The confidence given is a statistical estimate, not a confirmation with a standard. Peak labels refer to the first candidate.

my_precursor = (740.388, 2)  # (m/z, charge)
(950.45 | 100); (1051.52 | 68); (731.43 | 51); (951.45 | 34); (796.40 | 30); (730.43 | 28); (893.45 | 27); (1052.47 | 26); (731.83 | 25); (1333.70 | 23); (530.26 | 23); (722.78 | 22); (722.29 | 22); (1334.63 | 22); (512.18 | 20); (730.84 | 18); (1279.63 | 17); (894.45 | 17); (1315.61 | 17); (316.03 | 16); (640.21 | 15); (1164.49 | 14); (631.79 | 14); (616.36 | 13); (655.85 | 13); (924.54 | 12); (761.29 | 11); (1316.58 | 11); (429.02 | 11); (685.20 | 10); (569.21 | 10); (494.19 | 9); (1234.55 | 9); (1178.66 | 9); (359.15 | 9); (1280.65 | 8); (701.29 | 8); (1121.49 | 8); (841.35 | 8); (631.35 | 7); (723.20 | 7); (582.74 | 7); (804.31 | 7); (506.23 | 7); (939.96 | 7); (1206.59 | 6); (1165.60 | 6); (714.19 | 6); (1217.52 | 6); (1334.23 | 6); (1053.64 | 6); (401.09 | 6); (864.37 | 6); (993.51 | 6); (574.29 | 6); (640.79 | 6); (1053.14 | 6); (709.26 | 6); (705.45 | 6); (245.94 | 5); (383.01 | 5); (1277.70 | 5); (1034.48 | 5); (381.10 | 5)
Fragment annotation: 950.45 (y8), 1051.52 (y9), 731.43 (prec-H2O^2), 951.45 (y8 13C), 730.43 (y6), 893.45 (y7), 1052.47 (y9 13C), 1333.70 (b12), 530.26 (b5), 512.18 (b5-H2O), 1279.63 (y11), 894.45 (y7 13C), 1315.61 (b12-H2O), 316.03 (b3), 1164.49 (y10), 616.36 (y5), 569.21 (b6-H2O), 1234.55 (b11), 359.15 (y3), 1280.65 (y11 13C), 1121.49 (b10), 631.35 (y11-H2O^2), 582.74 (y10^2), 1206.59 (a11), 1165.60 (y10 13C), 1217.52 (b11-NH3), 401.09 (a4), 864.37 (b8), 993.51 (b9), 1034.48 (y9-NH3)
Call: SIDLTGYNEQLVK (leaning); or SIDLTGYNEQIVK (doubtful)
I/L variants: identical fragment masses.
Neutral mass: 1478.761 Da

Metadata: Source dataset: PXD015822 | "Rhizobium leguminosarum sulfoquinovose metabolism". Species sampled: Rhizobium cf. leguminosarum. The sample: material: whole cell lysate; treatment: sulfoquinovose. The proteins were cleaved with trypsin. Setup: LTQ Orbitrap Elite, CID. Expect fragment mass errors of up to 0.5 m/z.